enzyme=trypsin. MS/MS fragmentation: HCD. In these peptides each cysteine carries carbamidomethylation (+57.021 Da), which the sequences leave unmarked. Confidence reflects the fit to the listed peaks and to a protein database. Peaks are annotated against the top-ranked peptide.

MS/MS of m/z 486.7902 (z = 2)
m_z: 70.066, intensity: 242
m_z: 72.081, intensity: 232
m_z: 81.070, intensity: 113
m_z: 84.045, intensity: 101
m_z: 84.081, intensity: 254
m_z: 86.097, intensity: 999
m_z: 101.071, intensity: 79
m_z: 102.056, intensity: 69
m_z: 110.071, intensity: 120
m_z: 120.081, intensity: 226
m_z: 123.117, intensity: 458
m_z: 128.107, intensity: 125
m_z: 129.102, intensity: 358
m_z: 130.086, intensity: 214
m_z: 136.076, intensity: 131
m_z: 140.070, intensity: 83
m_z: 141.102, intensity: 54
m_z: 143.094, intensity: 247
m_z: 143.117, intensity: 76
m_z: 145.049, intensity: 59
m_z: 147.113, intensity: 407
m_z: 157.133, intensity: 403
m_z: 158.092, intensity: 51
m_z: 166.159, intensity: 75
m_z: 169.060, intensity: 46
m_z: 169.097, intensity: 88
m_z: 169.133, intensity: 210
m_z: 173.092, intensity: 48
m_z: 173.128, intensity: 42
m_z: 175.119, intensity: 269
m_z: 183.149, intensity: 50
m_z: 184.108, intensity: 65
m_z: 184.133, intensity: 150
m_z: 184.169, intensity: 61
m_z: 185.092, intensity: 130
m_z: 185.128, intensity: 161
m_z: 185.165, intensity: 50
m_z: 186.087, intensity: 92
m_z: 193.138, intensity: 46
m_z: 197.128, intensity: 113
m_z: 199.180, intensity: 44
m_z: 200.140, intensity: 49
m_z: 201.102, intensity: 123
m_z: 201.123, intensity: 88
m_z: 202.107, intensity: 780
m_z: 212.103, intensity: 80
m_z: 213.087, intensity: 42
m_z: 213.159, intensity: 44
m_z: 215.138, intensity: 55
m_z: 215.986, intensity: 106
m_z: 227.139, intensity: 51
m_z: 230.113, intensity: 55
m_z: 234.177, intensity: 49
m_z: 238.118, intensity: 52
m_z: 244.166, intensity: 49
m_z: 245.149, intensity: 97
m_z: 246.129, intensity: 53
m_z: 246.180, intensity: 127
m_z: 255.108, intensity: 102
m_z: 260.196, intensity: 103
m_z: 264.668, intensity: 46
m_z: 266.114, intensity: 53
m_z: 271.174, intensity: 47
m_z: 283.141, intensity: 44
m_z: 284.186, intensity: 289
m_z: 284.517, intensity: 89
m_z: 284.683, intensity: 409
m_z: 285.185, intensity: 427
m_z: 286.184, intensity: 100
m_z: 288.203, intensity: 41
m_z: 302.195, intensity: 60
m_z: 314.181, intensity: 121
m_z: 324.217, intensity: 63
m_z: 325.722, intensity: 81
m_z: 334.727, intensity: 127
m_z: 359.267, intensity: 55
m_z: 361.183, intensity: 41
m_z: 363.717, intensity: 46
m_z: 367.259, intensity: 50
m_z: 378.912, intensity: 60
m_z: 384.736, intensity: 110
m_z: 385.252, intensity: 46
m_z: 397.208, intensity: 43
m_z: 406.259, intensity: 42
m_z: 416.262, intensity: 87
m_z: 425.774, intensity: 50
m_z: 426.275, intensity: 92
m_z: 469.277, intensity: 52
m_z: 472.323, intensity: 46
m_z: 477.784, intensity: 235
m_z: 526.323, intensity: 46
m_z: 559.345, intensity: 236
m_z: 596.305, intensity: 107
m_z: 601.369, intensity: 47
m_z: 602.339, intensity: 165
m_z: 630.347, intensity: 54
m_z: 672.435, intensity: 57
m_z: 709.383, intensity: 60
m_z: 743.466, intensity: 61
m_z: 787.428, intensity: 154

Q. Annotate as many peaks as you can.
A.
| m/z | ion |
|---|---|
| 147.11 | y1 +K |
| 246.18 | y2 +V |
| 359.27 | y3 +L |
| 559.35 | y5 +AE |
| 672.44 | y6 +L |
| 743.47 | y7 +A |
| 230.11 | b2 +QT |
| 129.10 | y1-18 |
| 130.09 | y1-17 |
| 271.17 | y5-18^2 |
| 363.72 | y7-17^2 |
| 212.10 | b2-18 |
| 213.09 | b2-17 |
| 283.14 | b3-18 |
| 397.21 | b4-17 |
| 596.31 | b6-18 |
| 709.38 | b7-18 |
| 101.07 | a1 |
| 477.78 | p-18^2 |
| 72.08 | Imm-V |
| 84.05 | Imm-E-18 |
| 84.08 | Imm-K-17 |
| 86.10 | Imm-L/I |
| 102.06 | Imm-E |

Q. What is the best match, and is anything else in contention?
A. QTALAELVK
Confidence: 99%

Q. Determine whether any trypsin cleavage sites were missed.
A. None present.